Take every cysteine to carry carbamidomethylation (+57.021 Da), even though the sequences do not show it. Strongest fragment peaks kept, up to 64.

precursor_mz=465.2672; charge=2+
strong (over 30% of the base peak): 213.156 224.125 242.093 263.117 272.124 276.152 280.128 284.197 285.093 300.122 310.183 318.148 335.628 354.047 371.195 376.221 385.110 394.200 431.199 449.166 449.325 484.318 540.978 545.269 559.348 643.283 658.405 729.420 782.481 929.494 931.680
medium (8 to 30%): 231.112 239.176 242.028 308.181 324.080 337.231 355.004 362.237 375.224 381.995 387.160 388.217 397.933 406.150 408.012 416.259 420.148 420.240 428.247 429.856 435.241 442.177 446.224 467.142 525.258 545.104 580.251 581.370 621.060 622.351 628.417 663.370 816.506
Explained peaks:
| m/z | ion |
|---|---|
| 276.152 | y2 +EK |
| 375.224 | y3 +V |
| 559.348 | y5 +LA |
| 658.405 | y6 +V |
| 272.124 | b3 +DGV |
| 371.195 | b4 +V |
| 428.247 | y4-H2O |
Potential peptides: {"DGVVLAVEK": 0.90}
Mods: none
Elemental formula: C41H72N10O14
Calculated monoisotopic mass: 928.5229 Da
Matched intensity: 13%
Bonds covered: 4 of 8
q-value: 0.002
Measured neutral mass: 928.520 Da
Residues whose order the peaks leave open: D1-V3, L5-A6, E8-K9

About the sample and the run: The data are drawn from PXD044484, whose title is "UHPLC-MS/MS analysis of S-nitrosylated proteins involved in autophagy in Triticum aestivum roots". The sample was sourced from Triticum aestivum. The sample: strain: Kazanskaya Yubileinaya; material: root tips; extract: water-soluble proteins, in-gel trypsin digest of excised gel band. Digestion enzyme: trypsin. Instrument = timsTOF Pro 2.